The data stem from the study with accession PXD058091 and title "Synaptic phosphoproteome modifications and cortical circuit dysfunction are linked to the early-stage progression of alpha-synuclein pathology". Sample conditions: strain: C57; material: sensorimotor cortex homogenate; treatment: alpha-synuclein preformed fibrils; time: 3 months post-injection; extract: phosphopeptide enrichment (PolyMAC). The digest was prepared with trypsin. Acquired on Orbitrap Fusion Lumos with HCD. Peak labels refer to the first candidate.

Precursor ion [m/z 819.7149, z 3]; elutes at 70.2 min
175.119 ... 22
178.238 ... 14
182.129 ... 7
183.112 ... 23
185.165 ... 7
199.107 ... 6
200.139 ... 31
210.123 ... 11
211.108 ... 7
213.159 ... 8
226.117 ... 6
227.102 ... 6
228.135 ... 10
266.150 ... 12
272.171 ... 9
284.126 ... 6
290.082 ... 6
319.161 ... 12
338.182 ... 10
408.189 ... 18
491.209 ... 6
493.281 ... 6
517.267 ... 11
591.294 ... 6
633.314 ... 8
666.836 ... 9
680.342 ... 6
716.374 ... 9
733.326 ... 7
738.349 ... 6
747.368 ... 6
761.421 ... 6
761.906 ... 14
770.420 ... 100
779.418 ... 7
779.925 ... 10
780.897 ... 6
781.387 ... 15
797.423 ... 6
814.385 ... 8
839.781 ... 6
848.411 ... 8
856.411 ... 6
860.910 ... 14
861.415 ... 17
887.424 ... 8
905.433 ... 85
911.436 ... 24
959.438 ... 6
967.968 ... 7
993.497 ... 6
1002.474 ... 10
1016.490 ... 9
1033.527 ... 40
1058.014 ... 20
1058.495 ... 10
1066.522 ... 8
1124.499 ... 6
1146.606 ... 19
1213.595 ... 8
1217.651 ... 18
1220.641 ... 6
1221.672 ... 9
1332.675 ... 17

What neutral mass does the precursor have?
Multiplying (m/z − 1.00728) by 3 gives a neutral mass of 2456.123 Da.

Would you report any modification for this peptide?
Yes, specifically phosphorylation on S4 and carbamidomethylation on C7.

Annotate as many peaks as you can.
y(1) at 175.119, y(5) at 633.314, y(6) at 747.368, y(7) at 848.411, y(8) at 905.433, y(9) at 1033.527, y(9)^2 at 517.267, y(10) at 1146.606, y(11) at 1217.651, y(12) at 1332.675, y(12)^2 at 666.836, y(13)^2 at 716.374, y(14)^2 at 780.897, y(15)^2 at 860.910, y(16)^2 at 911.436, y(17)^2 at 967.968, b(2) at 228.135, y(8)-18 at 887.424, y(9)-17 at 1016.490, y(19)-98^2 at 1066.522, b(2)-18 at 210.123, b(2)-17 at 211.108, b(3)-18 at 338.182, a(2) at 200.139, internal C[Carbamidomethyl]E at 290.082, y(15)^2 13C at 861.415

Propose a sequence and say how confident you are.
QVQS[Phospho]LTC[Carbamidomethyl]EVDALKGTNESLER (prob. 98%)

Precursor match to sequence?
The error is -1.0 ppm, given a calculated m/z of 819.7158.

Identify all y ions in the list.
y1, y5, y6, y7, y8, y9, y10, y11, y12, y13, y14, y15, y16 and y17.

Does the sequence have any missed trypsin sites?
The enzyme failed to cut after K13, giving a count of 1.

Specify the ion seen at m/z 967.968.
m/z 967.968 corresponds to y(17)^2, i.e. the last 17 residues (LTCEVDALKGTNESLER), charge 2+.